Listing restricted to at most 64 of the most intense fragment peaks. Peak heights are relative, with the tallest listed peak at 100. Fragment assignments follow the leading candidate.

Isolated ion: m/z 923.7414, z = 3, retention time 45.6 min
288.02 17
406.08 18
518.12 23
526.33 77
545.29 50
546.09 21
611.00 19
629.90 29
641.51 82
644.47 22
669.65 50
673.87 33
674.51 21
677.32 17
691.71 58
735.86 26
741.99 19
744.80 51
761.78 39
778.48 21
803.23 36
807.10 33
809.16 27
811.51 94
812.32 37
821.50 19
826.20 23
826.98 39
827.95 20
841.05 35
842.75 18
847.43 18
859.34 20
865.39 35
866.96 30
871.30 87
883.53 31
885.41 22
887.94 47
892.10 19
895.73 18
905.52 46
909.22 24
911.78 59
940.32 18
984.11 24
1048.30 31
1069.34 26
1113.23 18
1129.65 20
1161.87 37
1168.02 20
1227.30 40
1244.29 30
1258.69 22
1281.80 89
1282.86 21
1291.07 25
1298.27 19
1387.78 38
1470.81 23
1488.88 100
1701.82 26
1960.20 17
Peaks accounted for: b13 = 1488.88 | y7 = 811.51 | y11 = 1281.80 | y22+++ = 871.30 | y11++ = 641.51 | y12++ = 691.71 | b13++ = 744.80 | y5 = 545.29 | b21++ = 1227.30 | b12 = 1387.78 | y7 iso1 = 812.32 | b7 = 803.23 | b18++ = 1048.30 | b8-NH3 = 883.53 | b11++ = 629.90 | y9 = 1069.34 | b13-H2O++ = 735.86 | y17++ = 984.11 | b13-H2O = 1470.81 | b11 = 1258.69 | y11 iso1 = 1282.86 | y5 iso1 = 546.09 | y6 = 674.51 | b10 = 1129.65 | b23++ = 1298.27 | y8 = 940.32 | b19++ = 1113.23 | b3 = 288.02
Sequence: SAEEETRPTQEETPDEEHEDLAAR
Estimated confidence: 0.99
PTMs: none; Calculated monoisotopic mass: 2768.2009 Da; Share of listed intensity explained: 52%; Cleavages seen: 14 of 23; Source protein: 40S ribosomal protein S15-3 (PAPYR_5395, A0ABQ8UHZ8)

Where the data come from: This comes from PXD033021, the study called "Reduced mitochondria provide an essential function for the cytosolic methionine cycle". The biological source of the sample is Paratrimastix pyriformis. Experimental condition: material: cells; tmt channels: differential centrifugation subcellular fractions (LOPIT). Digestion enzyme: trypsin. Measured on Orbitrap Fusion (CID). Low-resolution MS/MS; allow 0.5 m/z on fragment masses.